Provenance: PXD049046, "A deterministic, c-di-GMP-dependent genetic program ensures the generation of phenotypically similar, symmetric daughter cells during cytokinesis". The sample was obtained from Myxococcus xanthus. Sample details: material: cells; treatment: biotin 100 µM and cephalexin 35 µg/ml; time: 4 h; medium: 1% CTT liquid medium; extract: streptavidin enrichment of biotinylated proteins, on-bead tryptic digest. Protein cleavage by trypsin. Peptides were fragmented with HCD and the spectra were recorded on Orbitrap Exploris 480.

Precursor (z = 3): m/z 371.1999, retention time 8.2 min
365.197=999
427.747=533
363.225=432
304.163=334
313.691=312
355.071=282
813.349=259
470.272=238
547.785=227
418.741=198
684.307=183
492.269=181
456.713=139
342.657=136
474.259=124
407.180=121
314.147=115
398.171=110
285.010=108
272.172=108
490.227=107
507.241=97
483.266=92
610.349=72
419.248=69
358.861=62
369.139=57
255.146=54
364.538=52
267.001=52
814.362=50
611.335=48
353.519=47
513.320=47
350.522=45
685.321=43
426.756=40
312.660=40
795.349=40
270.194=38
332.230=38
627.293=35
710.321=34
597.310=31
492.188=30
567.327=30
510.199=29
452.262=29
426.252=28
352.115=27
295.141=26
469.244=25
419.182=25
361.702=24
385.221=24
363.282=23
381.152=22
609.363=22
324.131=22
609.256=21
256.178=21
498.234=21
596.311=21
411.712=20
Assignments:
y2-NH3 255.146
int(VR) 256.178
y2 272.172
b5-H2O²⁺ 312.660
y5²⁺ 313.691
y6²⁺ 363.225
p-H2O³⁺ 365.197
b3-H2O 369.139
int(EVR) 385.221
b7-H2O²⁺ 411.712
y7-H2O²⁺ 418.741
y7²⁺ 427.747
y4-H2O 452.262
b8²⁺ 469.244
y4 470.272
y8-H2O²⁺ 483.266
y8²⁺ 492.269
ID: QEEVRPTPR
Chance of being right: 99%
Could also be: none close
Modifications: none; Formula: C46H78N16O16; Share of listed intensity explained: 49%; Source protein: DUF2760 domain-containing protein (MXAN_5321, Q1D1K2); Protein positions: 62-70; Taxon: Myxococcus xanthus